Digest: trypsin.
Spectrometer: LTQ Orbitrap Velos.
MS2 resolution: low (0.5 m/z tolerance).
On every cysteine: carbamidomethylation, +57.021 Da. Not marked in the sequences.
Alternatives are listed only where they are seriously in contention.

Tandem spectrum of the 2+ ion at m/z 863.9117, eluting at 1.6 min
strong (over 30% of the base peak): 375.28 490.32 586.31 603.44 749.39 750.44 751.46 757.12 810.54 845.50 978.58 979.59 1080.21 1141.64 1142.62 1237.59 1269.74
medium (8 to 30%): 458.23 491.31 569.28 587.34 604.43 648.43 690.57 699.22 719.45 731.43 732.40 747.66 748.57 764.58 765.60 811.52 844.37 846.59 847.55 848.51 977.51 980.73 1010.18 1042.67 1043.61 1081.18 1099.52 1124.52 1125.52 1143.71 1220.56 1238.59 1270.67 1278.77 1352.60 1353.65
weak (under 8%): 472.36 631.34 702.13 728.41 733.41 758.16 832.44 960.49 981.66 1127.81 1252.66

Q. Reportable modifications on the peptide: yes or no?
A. No, nothing to report.

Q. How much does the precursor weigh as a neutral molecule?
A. 1725.809 Da, i.e. (m/z − 1.00728) × 2.

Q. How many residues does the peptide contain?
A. 14 residues in total.

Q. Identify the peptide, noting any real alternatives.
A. DVDQQYLDFLDSLR
Conf.: secure, 99%

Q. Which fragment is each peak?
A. y3 375.28, b4 458.23, y4-H2O 472.36, y4 490.32, y4 M+1 491.31, b5-NH3 569.28, b5 586.31, b5 M+1 587.34, y5 603.44, y5 M+1 604.43, y11-H2O 2+ 690.57, b6-H2O 731.43, b6-NH3 or y6-H2O 732.40, b6 749.39, y6 750.44, y6 M+1 751.46, y12 2+ 757.12, b7-H2O 844.37, b8 977.51, y8 978.58, y8 M+1 979.59, b9 1124.52, b9 M+1 1125.52, y9 1141.64, y9 M+1 1142.62, b10-NH3 1220.56, b10 1237.59, b10 M+1 1238.59, y10-NH3 1252.66, y10 1269.74, y10 M+1 1270.67, b11 1352.60, b11 M+1 1353.65

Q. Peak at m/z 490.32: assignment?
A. Peak at m/z 490.32, assigned y4: the last 4 residues (DSLR), charge 1+.

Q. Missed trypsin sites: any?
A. Zero missed sites.

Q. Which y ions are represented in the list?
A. y3, y4, y5, y6, y8, y9, y10 and y12.

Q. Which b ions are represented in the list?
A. b4, b5, b6, b8, b9, b10 and b11.